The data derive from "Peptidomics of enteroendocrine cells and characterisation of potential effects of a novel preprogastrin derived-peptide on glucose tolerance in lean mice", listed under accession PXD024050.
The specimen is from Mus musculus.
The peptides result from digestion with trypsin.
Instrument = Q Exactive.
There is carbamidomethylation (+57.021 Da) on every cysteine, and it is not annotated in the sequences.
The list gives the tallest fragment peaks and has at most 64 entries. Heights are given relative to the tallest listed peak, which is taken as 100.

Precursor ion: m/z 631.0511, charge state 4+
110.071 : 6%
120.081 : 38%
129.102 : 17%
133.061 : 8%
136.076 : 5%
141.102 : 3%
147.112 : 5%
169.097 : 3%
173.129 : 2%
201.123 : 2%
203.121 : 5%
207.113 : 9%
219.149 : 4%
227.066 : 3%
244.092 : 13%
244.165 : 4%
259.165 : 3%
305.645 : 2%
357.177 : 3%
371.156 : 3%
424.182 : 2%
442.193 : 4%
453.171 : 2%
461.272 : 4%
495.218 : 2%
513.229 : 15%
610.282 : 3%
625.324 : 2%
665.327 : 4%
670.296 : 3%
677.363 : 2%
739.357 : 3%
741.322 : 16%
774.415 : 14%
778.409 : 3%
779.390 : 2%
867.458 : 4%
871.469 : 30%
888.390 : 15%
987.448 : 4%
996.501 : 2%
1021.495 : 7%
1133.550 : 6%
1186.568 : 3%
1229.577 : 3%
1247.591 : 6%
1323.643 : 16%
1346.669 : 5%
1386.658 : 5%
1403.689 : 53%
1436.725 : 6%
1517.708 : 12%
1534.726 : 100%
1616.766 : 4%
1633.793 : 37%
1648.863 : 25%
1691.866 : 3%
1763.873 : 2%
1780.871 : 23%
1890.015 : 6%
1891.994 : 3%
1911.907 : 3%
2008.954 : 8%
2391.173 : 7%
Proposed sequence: APSADAPMFVMGVNHEKYDNSLK
Est. probability: 98%
Elemental formula: C110H169N29O35S2 | Monoisotopic mass: 2520.1777 Da | Mass error: -1.0 ppm | Intensity explained: 69% | Backbone bonds with an ion: 16 of 22 | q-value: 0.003 | Measured neutral mass: 2520.175 Da | Residues whose order the peaks leave open: A1-P2, S3-D5, Y18-D19, N20-L22
Peak annotations:
ion	m/z
y1 +K	147.112
y4 +NSL	461.272
y6 +YD	739.357
y7 +K	867.458
y8 +E	996.501
y9 +H	1133.550
y10 +N	1247.591
y11 +V	1346.669
y12 +G	1403.689
y13 +M	1534.726
y14 +V	1633.793
y15 +F	1780.871
y16 +M	1911.907
y17 +P	2008.954
b2 +AP	169.097
b5 +SAD	442.193
b6 +A	513.229
b7 +P	610.282
b8 +M	741.322
b9 +F	888.390
b10 +V	987.448
y1-H2O	129.102
y10-H2O	1229.577
y11-NH3²⁺	665.327
y12-NH3	1386.658
y13-NH3	1517.708
y14-NH3	1616.766
b5-H2O	424.182
b6-H2O	495.218
a2	141.102
internal-SL-CO	173.129
internal-SL	201.123
internal-PSAD	371.156
imm(H)	110.071
imm(F)	120.081
imm(Y)	136.076